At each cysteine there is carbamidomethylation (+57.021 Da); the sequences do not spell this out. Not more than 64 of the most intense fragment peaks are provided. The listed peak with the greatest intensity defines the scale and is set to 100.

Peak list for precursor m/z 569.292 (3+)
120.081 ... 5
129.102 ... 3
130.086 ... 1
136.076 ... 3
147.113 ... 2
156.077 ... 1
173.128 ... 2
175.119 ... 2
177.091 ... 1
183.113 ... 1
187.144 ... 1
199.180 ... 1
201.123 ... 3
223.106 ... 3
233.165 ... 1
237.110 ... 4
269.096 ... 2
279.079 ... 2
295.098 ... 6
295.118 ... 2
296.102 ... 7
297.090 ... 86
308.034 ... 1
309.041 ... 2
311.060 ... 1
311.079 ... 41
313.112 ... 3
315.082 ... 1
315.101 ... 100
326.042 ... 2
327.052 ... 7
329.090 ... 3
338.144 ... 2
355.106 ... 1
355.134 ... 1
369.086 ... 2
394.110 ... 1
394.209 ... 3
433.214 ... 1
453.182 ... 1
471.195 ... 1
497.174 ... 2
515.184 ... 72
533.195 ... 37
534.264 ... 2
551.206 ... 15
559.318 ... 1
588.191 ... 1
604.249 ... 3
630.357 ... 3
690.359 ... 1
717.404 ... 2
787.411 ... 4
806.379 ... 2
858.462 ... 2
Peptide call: (+42.01)-AHSPVQSGLPGMQNLK
Estimated confidence: 0.90
Runners-up: none in contention
Molecular formula: C73H120N22O23S
Matched intensity: 4%
Cleavages seen: 6 of 15
From protein: Isoform A of Serine/threonine-protein kinase 24 (STK24, Q9Y6E0-2)
Position in protein: 2-17
Organism: Homo sapiens
Assignments: 787.411 y7, 394.209 y7 2+, 129.102 y1-H2O, 338.144 b3, 806.379 b8, 534.264 b5, 147.113 y1, 690.359 y6, 130.086 y1-NH3

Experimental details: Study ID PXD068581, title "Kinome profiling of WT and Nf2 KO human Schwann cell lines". The sample was sourced from Homo sapiens. Recorded for this sample: strain: hTERT ipn02.3 2lambda Schwann cell line; material: cultured Schwann cells; genotype: NF2 knockout; clone: NF2 knockout clone 3; medium: DMEM with 10% fetal bovine serum; extract: multiplexed kinase inhibitor bead (MIB) enrichment. Enzymatic digestion was performed using trypsin. Recorded with HCD fragmentation (instrument: Q Exactive HF).